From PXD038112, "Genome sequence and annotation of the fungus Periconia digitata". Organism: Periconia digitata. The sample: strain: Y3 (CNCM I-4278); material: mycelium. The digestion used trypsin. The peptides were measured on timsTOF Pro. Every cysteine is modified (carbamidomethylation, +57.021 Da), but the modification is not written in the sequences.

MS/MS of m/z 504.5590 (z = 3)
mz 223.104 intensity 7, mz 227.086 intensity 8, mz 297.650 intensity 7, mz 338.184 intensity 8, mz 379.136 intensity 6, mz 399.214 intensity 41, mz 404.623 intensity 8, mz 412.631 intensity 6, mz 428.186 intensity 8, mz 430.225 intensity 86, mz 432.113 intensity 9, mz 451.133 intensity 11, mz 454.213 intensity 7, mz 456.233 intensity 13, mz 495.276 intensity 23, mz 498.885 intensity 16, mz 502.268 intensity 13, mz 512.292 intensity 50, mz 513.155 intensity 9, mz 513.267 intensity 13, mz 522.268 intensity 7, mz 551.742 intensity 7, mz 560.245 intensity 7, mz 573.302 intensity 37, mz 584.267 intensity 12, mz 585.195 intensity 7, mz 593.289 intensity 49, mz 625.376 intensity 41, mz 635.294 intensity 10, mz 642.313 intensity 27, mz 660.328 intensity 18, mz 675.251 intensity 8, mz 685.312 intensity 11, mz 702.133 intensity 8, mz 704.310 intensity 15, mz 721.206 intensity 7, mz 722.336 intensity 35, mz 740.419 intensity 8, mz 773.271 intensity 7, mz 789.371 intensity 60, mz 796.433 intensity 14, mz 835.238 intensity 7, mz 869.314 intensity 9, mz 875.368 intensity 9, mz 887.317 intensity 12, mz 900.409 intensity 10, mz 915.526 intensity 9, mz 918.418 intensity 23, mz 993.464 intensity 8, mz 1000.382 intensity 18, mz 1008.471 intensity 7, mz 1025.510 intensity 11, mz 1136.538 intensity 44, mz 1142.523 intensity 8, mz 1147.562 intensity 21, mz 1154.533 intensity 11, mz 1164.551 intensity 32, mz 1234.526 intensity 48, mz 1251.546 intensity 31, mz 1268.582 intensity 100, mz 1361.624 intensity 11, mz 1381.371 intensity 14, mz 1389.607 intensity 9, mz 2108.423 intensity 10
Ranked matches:
1. DQNENDGNLLSHR, 0.99
Chemical formula: C59H94N22O25 | Error: -13.8 ppm | Intensity explained: 36% | Cleavages seen: 9 of 12 | Protein match: C3H1-type domain-containing protein (PDIGIT_LOCUS8598, A0A9W4UGG2) | Position in protein: 434-446 | Protein's organism: Periconia digitata | Precursor neutral mass: 1510.655 Da | Order taken from the database: D1-Q2, S11-R13
Assigned peaks: 338.184 [internal LSH], 399.214 [y(3)], 456.233 [y(8)^2], 495.276 [y(4)-17], 498.885 [precursor-17^3], 512.292 [y(4)], 513.267 [y(9)^2], 625.376 [y(5)], 773.271 [b(7)], 796.433 [y(7)], 869.314 [b(8)-18], 887.317 [b(8)], 1000.382 [b(9)], 1008.471 [y(9)-17], 1025.510 [y(9)], 1136.538 [y(10)-18], 1154.533 [y(10)], 1268.582 [y(11)]